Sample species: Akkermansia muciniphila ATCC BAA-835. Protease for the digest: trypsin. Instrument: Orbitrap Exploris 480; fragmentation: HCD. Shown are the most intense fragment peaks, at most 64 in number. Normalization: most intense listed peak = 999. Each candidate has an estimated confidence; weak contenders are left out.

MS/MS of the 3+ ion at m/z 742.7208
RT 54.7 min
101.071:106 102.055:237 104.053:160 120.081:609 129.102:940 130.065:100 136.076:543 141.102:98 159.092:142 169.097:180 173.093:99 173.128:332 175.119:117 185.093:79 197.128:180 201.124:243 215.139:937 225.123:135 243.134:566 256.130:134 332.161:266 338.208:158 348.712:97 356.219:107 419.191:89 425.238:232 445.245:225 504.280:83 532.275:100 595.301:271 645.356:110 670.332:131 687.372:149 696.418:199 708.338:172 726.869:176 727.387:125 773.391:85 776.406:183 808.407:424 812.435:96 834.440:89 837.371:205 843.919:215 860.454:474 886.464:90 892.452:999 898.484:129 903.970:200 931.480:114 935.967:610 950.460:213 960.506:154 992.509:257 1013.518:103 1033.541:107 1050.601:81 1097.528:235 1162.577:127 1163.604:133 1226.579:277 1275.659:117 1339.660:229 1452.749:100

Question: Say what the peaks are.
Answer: 102.055 is a1; 104.053 is imm(M); 120.081 is imm(F); 136.076 is imm(Y); 141.102 is int. PA-CO; 169.097 is int. PA; 173.128 is int. LS-CO; 175.119 is y1; 185.093 is int. SP; 201.124 is int. LS; 215.139 is a2; 225.123 is b2-H2O; 243.134 is b2; 256.130 is int. SPA; 332.161 is int. PAY; 338.208 is b3-H2O; 356.219 is b3; 419.191 is y6 2+; 425.238 is b4-H2O; 445.245 is int. PAYL; 670.332 is y10 2+; 687.372 is int. PAYLLE; 708.338 is y5; 726.869 is y11 2+; 776.406 is y12-CH4SO 2+; 808.407 is y12 2+; 837.371 is y6; 843.919 is y13 2+; 860.454 is y14-CH4SO 2+; 886.464 is y7-CH4SO; 892.452 is y14 2+; 903.970 is y15-CH4SO 2+; 935.967 is y15 2+; 950.460 is y7; 960.506 is y16-CH4SO 2+; 992.509 is y16 2+; 1097.528 is y8; 1162.577 is y9-CH4SO; 1226.579 is y9; 1275.659 is y10-CH4SO; 1339.660 is y10; 1452.749 is y11

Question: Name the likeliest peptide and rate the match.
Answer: ELLSPAYLLEFLEKEM(ox)ER
Posterior probability: 99%
Alternative assignments: none

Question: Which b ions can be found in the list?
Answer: b2 and b3.

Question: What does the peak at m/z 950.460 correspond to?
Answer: The annotation at m/z 950.460 is y7, which stands for the last 7 residues (LEKEMER), charge 1+.

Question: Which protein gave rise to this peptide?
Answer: Thiol:disulfide interchange protein-like protein (Amuc_0343, B2UMX6), residues 759 to 776.